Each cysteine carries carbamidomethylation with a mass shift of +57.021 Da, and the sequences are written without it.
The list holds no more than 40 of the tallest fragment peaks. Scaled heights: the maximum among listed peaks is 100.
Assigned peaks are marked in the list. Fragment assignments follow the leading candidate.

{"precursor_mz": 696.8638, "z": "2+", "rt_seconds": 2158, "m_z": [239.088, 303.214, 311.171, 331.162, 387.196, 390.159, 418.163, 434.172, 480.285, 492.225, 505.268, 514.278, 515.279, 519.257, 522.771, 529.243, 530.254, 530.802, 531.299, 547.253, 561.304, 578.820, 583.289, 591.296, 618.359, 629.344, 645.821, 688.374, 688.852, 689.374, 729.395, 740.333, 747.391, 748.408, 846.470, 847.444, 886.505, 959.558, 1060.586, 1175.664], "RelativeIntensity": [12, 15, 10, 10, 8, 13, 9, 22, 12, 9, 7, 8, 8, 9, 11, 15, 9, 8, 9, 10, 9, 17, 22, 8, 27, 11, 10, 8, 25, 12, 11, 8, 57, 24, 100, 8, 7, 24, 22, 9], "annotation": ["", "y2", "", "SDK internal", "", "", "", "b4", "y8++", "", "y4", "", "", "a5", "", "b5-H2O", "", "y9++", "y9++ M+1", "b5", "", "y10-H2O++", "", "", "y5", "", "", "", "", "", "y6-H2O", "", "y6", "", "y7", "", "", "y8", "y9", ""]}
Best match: SMNTLVELSDKR (99%)
Formula: C57H101N17O21S; Theoretical neutral mass: 1391.7079 Da; Precursor error: +3.7 ppm; Matched intensity: 59%; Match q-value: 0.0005

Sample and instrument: Origin (species): Adineta vaga. Recorded for this sample: material: whole animal soluble protein extract. enzyme=trypsin. Acquired on timsTOF Pro.